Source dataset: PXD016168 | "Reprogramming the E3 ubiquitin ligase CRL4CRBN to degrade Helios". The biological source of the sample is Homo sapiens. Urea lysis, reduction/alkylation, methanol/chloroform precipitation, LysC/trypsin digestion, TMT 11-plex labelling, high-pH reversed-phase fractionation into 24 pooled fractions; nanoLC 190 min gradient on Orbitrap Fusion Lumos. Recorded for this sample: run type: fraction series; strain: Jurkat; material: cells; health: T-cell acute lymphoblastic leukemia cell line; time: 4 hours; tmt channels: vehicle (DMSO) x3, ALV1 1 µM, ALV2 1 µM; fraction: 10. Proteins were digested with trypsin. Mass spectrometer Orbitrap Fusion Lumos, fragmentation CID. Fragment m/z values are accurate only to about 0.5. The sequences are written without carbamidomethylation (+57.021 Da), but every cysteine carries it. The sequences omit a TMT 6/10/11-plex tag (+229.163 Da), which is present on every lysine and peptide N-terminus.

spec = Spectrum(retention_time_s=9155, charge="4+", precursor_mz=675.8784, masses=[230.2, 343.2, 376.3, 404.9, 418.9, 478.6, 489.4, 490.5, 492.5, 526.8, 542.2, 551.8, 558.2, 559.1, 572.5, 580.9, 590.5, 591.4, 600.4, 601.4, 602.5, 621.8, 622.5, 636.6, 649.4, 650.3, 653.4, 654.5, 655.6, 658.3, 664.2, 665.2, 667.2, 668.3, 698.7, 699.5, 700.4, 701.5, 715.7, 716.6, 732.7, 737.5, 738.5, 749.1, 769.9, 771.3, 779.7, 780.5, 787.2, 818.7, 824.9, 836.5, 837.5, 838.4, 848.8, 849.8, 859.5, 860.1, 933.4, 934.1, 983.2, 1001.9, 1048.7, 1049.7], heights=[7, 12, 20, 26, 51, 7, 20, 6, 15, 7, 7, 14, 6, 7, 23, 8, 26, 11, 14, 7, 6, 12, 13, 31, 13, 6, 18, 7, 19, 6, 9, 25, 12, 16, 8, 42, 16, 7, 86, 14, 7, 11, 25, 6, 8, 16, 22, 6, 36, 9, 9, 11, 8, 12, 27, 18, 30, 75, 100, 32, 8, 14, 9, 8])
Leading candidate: LPCVHFCQPQRPITFTLK (confidence 0.99)
PTMs: only the fixed ones
Chemical formula: C118[13C]8H200N30[15N]2O29S2
Calculated monoisotopic mass: 2699.4809 Da
Error: +1.3 ppm
Share of listed intensity explained: 57%
Cleavages seen: 15 of 17
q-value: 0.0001
Source protein: Schlafen family member 11 (SLFN11, Q7Z7L1)
Position in protein: 281-298
Precursor neutral mass: 2699.484 Da
Order not shown by the fragments: P2-C3, P12-I13
Explained peaks:
933.4: y_13 2+
715.7: y_10 2+
418.9: b_5 2+
699.5: b_4
787.2: y_17 3+
636.6: b_8 2+
859.5: y_12 2+
590.5: y_3
779.7: y_11 2+
376.3: y_1
489.4: y_2
655.6: b_14 3+
668.3: y_14 3+
700.4: b_4 13C
492.5: b_6 2+
600.4: b_3
551.8: b_11 3+
1001.9: y_14 2+
343.2: b_1
838.4: y_5
667.2: y_9 2+
591.4: y_3 13C
737.5: y_4
836.5: b_5
1048.7: y_7
601.4: b_3 13C
490.5: y_2 13C
749.1: b_10 2+